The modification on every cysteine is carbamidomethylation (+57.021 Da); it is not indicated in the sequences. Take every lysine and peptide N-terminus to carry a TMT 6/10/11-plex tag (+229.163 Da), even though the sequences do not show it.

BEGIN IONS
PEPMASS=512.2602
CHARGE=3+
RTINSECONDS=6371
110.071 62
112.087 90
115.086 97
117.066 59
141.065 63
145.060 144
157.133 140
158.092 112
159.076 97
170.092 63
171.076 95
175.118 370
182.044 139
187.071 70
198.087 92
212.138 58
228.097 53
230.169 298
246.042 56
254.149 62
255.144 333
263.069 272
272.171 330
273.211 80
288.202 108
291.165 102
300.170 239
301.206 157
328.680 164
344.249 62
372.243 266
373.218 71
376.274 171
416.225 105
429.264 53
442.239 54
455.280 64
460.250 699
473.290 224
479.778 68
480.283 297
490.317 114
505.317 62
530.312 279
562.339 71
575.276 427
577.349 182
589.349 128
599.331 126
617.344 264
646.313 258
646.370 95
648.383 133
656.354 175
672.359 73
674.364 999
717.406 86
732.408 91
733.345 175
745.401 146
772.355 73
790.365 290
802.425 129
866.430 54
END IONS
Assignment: AATGSGAGSADSTPR
Match confidence: 99%
Other contenders: none close
Elemental formula: C58[13C]4H104N19[15N]O25; Calculated mass: 1533.7586 Da; Mass error: +0.1 ppm; Matched intensity: 69%; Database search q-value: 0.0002; Taxon: Chlamydomonas reinhardtii; Observed mass: 1533.759 Da; Order not shown by the fragments: none
Peak assignments:
ion	m/z
y1	175.118
y2	272.171
y3	373.218
y4	460.250
y5	575.276
y6	646.313
y7	733.345
y8	790.365
b1	301.206
b2	372.243
b3	473.290
b4	530.312
b5	617.344
b6	674.364
b7	745.401
b8	802.425
y1-17	158.092
y2-17	255.144
y4-18	442.239
y8-18	772.355
b3-18	455.280
b5-18	599.331
b6-18	656.354
a1	273.211
a2	344.249
a5	589.349
a6	646.370
a7	717.406
int(GS-28)	117.066
int(TG-18)	141.065
int(GS)	145.060
int(TG)	159.076
int(AD)	187.071
immonium R-17	112.087
whole tag	230.169

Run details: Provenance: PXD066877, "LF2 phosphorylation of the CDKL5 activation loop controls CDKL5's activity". Organism(s): Chlamydomonas reinhardtii. Experimental condition: method: TMT 6-plex, Q Exactive Plus. The peptides result from digestion with trypsin. The experiment used HCD for fragmentation.